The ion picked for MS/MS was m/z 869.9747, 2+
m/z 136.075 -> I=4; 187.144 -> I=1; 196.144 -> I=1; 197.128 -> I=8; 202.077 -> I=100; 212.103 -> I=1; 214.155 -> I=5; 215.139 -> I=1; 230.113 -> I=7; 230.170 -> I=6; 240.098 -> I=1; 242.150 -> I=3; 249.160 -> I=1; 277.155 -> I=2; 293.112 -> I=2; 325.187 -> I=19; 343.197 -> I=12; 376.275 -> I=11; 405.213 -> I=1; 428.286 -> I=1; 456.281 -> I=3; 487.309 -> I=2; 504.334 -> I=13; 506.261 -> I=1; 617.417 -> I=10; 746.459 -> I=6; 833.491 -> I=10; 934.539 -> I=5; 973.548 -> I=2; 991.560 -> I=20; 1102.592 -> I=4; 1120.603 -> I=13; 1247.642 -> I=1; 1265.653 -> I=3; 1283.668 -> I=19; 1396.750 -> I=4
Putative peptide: ITQIYEGTSEIQK(+229.16) [0.99]
Chemical formula: C74[13C]4H128N17[15N]O26
Calculated mass: 1737.9352 Da
Mass error: -0.2 ppm
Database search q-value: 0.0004
Measured neutral mass: 1737.935 Da
Fragment annotation: y(1) +K(+229.16) 376.28; y(2) +Q 504.33; y(3) +I 617.42; y(4) +E 746.46; y(5) +S 833.49; y(6) +T 934.54; y(7) +G 991.56; y(8) +E 1120.60; y(9) +Y 1283.67; y(10) +I 1396.75; b(2) +IT 215.14; b(3) +Q 343.20; b(4) +I 456.28; y(2)-NH3 487.31; y(7)-H2O 973.55; y(8)-H2O 1102.59; y(9)-H2O 1265.65; b(2)-H2O 197.13; b(3)-H2O 325.19; a(2) 187.14; a(4) 428.29; TQ-H2O internal 212.10; QI-CO internal 214.16; TQ internal 230.11; QI internal 242.15; IY-CO internal 249.16; IY internal 277.16; YE internal 293.11; QIY internal 405.21; TQIY internal 506.26; imm Y 136.08; tag ion 230.17

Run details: This sample is of Chryseobacterium sp. P567 origin. The sample: strain: WX1; material: cells; time: 24 h; medium: doxycycline degradation medium. Enzyme used for proteolysis: trypsin. Instrument: Orbitrap Exploris 480, HCD.